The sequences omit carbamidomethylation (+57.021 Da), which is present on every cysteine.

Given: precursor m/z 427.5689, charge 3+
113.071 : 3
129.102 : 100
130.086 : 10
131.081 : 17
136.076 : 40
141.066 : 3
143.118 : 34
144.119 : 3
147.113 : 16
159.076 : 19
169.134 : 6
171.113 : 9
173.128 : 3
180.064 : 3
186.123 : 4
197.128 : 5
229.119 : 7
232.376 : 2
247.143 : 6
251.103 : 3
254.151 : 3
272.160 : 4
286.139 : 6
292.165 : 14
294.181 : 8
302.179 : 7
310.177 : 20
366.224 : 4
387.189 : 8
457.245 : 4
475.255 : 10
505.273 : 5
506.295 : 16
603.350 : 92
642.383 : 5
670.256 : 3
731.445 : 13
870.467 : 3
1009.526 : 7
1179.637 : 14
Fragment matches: 129.102 y1-H2O, 603.350 y5, 136.076 immonium Y, 143.118 GI-CO internal, 310.177 y2, 159.076 b2, 131.081 a2, 506.295 y4, 147.113 y1, 292.165 y2-H2O, 1179.637 y10, 731.445 y6, 130.086 y1-NH3, 171.113 GI internal, 294.181 PPV internal, 387.189 b4, 229.119 ID internal, 1009.526 y8, 302.179 y5^2, 169.134 PV-CO internal, 286.139 GID internal, 505.273 y8^2, 197.128 PV internal, 457.245 PPVY internal, 366.224 y6^2, 272.160 b3, 141.066 b2-H2O, 144.119 GI-CO internal+i, 254.151 b3-H2O
Candidates:
- TGIDYKPPVYK (confidence 0.99)
Elemental formula: C61H93N13O17; Precursor mass error: +2.8 ppm; Explained intensity: 92%; Cleavages seen: 9 of 10; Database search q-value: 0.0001; Protein's organism: Danio rerio; Measured neutral mass: 1279.685 Da; Residues whose order the peaks leave open: P8-V9

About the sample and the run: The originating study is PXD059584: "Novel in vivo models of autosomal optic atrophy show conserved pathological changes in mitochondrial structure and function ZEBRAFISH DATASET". In terms of species, the sample is from Danio rerio. Recorded for this sample: material: larval heads. Digestion: trypsin. Analysis was carried out on Q Exactive. Fragments with a clear isotope pattern were recalculated as singly charged ions.